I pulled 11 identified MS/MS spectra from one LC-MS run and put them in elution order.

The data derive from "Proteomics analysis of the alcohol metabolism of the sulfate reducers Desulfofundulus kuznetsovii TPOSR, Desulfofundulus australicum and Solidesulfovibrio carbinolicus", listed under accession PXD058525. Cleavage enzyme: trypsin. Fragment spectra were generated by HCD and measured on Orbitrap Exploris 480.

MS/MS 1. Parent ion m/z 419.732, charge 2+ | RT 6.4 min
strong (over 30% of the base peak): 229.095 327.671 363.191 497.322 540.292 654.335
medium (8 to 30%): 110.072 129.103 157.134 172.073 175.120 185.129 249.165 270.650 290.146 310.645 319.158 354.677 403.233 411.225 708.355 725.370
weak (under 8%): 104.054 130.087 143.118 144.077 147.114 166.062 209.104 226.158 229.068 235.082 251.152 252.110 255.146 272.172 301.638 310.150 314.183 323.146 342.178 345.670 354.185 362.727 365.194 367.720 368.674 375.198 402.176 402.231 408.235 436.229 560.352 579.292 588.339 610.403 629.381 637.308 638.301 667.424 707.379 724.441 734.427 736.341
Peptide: LANHLDR [very strong, 99%]
Explained intensity: 56%; Source protein: Glycosyltransferase (C3Y92_20040, A0A4V0YRF1); Residues the ladder does not order: none
Assigned peaks:
y1	175.120
y2	290.146
y3	403.233
y4	540.292
y4++	270.650
y5	654.335
y5++	327.671
y6	725.370
y6++	363.191
b2	185.129
b4	436.229
y5-NH3	637.308
y5-NH3++	319.158
y6-NH3	708.355
y6-H2O++	354.185
y6-NH3++	354.677
a2	157.134
a4	408.235
p-NH3++	411.225
internal-HL	251.152
internal-NH	252.110
internal-ANH	323.146
internal-NHL	365.194
imm(H)	110.072
Probably mixed in: NGGIPKPR, charge 2, m/z 419.75; its peaks: b2 172.073, b3 229.095, y2 272.172, b4 342.178, y4 497.322, y5 610.403, y6 667.424

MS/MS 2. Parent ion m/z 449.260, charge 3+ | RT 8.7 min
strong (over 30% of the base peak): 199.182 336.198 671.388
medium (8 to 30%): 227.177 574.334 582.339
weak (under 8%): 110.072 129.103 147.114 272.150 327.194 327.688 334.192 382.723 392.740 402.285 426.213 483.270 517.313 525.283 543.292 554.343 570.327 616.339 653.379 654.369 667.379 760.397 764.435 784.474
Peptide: SARPAVPPPGTAPK [strong, 90%]
Explained intensity: 14%; Source protein: Uncharacterized protein (C3Y92_03060, A0A4P6HIP5); Residues the ladder does not order: S1-A5, P9-P13
Assigned peaks:
y1	147.114
y6	570.327
y7	667.379
y7++	334.192
y8	764.435
y8++	382.723
b5	483.270
b6	582.339
y1-H2O	129.103
b12-NH3++	543.292
a6	554.343

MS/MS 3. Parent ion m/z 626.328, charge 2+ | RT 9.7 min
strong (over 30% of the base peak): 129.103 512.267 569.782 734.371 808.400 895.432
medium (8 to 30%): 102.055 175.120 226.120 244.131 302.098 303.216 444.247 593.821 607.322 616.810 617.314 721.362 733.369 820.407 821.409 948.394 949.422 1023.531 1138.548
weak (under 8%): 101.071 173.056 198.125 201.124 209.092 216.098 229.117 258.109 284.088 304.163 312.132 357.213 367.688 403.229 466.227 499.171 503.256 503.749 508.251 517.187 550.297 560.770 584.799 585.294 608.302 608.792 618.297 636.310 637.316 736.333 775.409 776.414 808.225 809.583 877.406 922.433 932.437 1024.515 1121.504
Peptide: IDKSSNGFVER [strong, 90%]
Explained intensity: 54%; Source protein: Calcium-binding protein (C3Y92_19120, A0A4P6HQY9); Residues the ladder does not order: none
Assigned peaks:
y1	175.120
y2	304.163
y3	403.229
y4	550.297
y5	607.322
y6	721.362
y7	808.400
y8	895.432
y9	1023.531
y9++	512.267
y10	1138.548
y10++	569.782
b2	229.117
b3	357.213
b4	444.247
y8-H2O	877.406
y9-H2O++	503.256
y9-NH3++	503.749
y10-NH3	1121.504
y10-H2O++	560.770
b9-NH3++	466.227
a2	201.124
p-H2O++	617.314
internal-DK	244.131
imm(E)	102.055
Probably mixed in: DGEQSPGATMTR, charge 2, m/z 625.28; its peaks: b2 173.056, b3 302.098, b5 517.187, y7 733.369, y8 820.407

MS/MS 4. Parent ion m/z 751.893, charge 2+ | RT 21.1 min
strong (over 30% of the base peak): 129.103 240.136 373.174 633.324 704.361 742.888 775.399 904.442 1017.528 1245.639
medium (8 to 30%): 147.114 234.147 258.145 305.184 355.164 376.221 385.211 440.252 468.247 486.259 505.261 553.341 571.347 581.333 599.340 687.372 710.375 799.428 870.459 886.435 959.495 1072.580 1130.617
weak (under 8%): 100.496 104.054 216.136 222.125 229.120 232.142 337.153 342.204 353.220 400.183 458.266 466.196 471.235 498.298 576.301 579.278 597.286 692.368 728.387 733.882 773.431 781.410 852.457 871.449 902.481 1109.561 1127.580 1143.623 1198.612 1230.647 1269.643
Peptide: EKDLLEAAGAEAASK [very strong, 99%]
Explained intensity: 86%; Source protein: ATP synthase subunit b (atpF, A0A4P6HQP9); Residues the ladder does not order: none
Assigned peaks:
y1	147.114
y2	234.147
y3	305.184
y4	376.221
y5	505.261
y6	576.301
y7	633.324
y8	704.361
y9	775.399
y10	904.442
y11	1017.528
y12	1130.617
y13	1245.639
y14++	687.372
b2	258.145
b3	373.174
b4	486.259
b5	599.340
b6	728.387
b7	799.428
b8	870.459
b12	1198.612
b13	1269.643
y1-H2O	129.103
y2-H2O	216.136
y10-H2O	886.435
b2-H2O	240.136
b3-H2O	355.164
b4-H2O	468.247
b5-H2O	581.333
b6-H2O	710.375
b7-H2O	781.410
b8-H2O	852.457
b11-H2O	1109.561
a4	458.266
a5	571.347
p-H2O++	742.888
internal-DL	229.120
internal-DLL	342.204
internal-LEAA	385.211

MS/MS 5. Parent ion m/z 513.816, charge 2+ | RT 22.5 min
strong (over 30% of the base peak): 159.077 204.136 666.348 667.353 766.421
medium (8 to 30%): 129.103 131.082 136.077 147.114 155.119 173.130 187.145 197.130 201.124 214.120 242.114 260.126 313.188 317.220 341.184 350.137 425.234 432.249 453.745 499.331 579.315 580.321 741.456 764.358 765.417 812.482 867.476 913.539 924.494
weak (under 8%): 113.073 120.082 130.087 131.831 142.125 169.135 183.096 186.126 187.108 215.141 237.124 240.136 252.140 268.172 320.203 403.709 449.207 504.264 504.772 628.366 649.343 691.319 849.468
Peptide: ITALEPLAAK [strong, 90%]
Explained intensity: 16%; Source protein: Transketolase (C3Y92_20365, A0A4P6HVS2); Residues the ladder does not order: P6-A9
Assigned peaks:
y1	147.114
y5	499.331
y6	628.366
y7	741.456
y8	812.482
y9	913.539
b2	215.141
y1-H2O	129.103
y1-NH3	130.087
y2-NH3	201.124
b2-H2O	197.130
b3-H2O	268.172
a2	187.145
Probably mixed in: TGTVSFDIGK, charge 2, m/z 512.77; its peaks: b2 159.077, y2 204.136, b3 260.126, y3 317.220, y4 432.249, y5 579.315, y6 666.348, y7 765.417

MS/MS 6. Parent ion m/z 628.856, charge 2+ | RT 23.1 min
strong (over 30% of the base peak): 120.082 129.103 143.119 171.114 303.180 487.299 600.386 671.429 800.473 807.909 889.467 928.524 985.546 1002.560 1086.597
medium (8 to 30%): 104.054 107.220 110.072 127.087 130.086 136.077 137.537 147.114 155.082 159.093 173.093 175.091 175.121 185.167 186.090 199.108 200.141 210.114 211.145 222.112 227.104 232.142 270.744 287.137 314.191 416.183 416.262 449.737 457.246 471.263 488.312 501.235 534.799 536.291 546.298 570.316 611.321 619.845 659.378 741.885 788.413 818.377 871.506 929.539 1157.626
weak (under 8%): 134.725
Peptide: VATGGAEALALAGR [very strong, 99%]
Explained intensity: 58%; Source protein: histidine kinase (C3Y92_15420, A0A4P6HMT5); Residues the ladder does not order: none
Assigned peaks:
y1	175.121
y2	232.142
y3	303.180
y4	416.262
y5	487.299
y6	600.386
y7	671.429
y8	800.473
y9	871.506
y10	928.524
y11	985.546
y12	1086.597
y13	1157.626
b2	171.114
b6	457.246
y12-H2O++	534.799
y13-H2O++	570.316
a2	143.119
p-H2O++	619.845
internal-AT-H2O	155.082
internal-AT	173.093
internal-GGA	186.090
internal-ATGG	287.137

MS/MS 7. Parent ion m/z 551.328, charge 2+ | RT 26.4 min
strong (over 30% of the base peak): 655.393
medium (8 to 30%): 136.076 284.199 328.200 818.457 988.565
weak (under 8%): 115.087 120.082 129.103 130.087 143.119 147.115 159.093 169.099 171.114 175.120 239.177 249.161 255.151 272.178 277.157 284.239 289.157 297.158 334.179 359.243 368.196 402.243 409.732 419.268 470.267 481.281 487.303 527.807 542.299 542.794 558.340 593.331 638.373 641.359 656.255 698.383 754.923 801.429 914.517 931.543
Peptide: LGLYPAQALR [very strong, 99%]
Explained intensity: 86%; Source protein: Protoporphyrinogen oxidase (C3Y92_18930, A0A4P6I568); Residues the ladder does not order: A8-L9
Assigned peaks:
y1	175.120
y3	359.243
y4	487.303
y5	558.340
y6	655.393
y6++	328.200
y7	818.457
y7++	409.732
y8	931.543
y9	988.565
b2	171.114
b3	284.199
y6-NH3	638.373
y7-NH3	801.429
y8-NH3	914.517
a2	143.119
internal-PA	169.099
internal-LY-CO	249.161
internal-LY	277.157
internal-PAQ	297.158
internal-GLY	334.179
internal-PAQA	368.196
internal-PAQAL	481.281
imm(Y)	136.076

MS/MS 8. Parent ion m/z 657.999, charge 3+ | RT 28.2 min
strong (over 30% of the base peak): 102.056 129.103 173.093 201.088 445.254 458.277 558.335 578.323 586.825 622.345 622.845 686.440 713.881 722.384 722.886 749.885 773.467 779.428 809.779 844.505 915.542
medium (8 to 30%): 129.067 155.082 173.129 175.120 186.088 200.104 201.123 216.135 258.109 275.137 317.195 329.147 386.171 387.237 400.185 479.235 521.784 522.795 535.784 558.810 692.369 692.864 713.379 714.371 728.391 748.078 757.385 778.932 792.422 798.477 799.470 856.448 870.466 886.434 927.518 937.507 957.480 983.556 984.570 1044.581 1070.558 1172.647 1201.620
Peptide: VTSADPEATYEALTKYGR [strong, 90%]
Explained intensity: 9%; Source protein: Chaperone protein ClpB (clpB, A0A4P6HKD8); Residues the ladder does not order: V1-T2, S3-D5, P6-A8, T9-Y10, E11-G17
Assigned peaks:
y1	175.120
y8	937.507
y10	1201.620
y13++	749.885
y16++	886.434
b2	201.123
a2	173.129
imm(E)	102.056

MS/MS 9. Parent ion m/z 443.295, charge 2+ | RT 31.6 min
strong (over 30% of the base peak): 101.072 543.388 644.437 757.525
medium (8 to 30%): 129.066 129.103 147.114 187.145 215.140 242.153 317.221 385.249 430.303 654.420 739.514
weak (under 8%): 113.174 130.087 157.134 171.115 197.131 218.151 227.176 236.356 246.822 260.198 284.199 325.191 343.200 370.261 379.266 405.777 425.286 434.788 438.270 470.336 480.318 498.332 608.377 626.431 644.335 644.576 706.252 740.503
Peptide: GALTLLGIK [very strong, 99%]
Explained intensity: 89%; Source protein: Uncharacterized protein (C3Y92_20275, A0A4P6HTT8); Residues the ladder does not order: G1-A2
Assigned peaks:
y1	147.114
y2	260.198
y3	317.221
y4	430.303
y5	543.388
y6	644.437
y7	757.525
y7++	379.266
b2	129.066
b3	242.153
b4	343.200
y1-H2O	129.103
y1-NH3	130.087
y6-H2O	626.431
y7-H2O	739.514
y7-NH3	740.503
y7-H2O++	370.261
y8-H2O++	405.777
b4-H2O	325.191
b5-H2O	438.270
b7-H2O	608.377
a2	101.072
p-NH3++	434.788
internal-LG	171.115
internal-LT-CO	187.145
internal-LT-H2O	197.131
internal-LT	215.140
internal-LL	227.176
internal-LLG	284.199
internal-TLLG	385.249

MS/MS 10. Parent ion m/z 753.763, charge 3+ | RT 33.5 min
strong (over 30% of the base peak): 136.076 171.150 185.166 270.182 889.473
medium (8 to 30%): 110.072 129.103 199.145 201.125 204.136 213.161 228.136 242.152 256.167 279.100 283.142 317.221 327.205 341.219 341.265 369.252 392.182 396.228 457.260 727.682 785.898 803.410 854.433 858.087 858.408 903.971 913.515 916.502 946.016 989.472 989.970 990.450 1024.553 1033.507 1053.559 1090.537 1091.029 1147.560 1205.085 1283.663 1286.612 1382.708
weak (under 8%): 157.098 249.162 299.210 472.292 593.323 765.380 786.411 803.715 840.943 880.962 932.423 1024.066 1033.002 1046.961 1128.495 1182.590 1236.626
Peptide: VIGVIPGQIVTEHLEMAPTVR [very strong, 99%]
Explained intensity: 41%; Source protein: Adenine deaminase (ade, A0A4P6HQV5); Residues the ladder does not order: V1-I2, G7-I9, E15-A17, P18-R21
Assigned peaks:
y4	472.292
y7	803.410
y8	916.502
y9	1053.559
y10	1182.590
y11	1283.663
y12	1382.708
y15++	840.943
y16++	889.473
y17++	946.016
y19++	1024.066
b2	213.161
b3	270.182
b4	369.252
y4-NH3++	228.136
y16-NH3++	880.962
a2	185.166
internal-PGQ	283.142
internal-QIV	341.219
internal-IPGQ	396.228
imm(H)	110.072
Probably mixed in: VVGALYDIDSGDVHWFGEHPSNANLIGK, charge 4, m/z 753.38; its peaks: b2 199.145, y2 204.136, b3 256.167, y3 317.221, b4 327.205, y9 913.515

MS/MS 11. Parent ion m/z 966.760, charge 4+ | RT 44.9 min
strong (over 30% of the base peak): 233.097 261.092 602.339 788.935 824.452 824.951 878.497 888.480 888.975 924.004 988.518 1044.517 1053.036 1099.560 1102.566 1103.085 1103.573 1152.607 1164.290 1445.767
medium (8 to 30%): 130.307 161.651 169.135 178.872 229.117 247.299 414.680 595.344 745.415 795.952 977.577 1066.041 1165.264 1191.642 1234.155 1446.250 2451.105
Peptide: EMLPVYNKPVVQYVVEEAQASGLQDVVFVTNRNK [strong, 90%]
Explained intensity: 58%; Source protein: UTP--glucose-1-phosphate uridylyltransferase (galU, A0A4P6HL27); Residues the ladder does not order: E1-M2, P4-V14, G22-Q24, D25-V26, F28-K34
Assigned peaks:
y7	878.497
y8	977.577
y10	1191.642
y13++	745.415
y14++	788.935
y15++	824.452
y16++	888.480
y17++	924.004
y18++	988.518
y19++	1053.036
y20++	1102.566
y31+++	1164.290
b2	261.092
y19-NH3++	1044.517
a2	233.097
y15++ isotope	824.951
y16++ isotope	888.975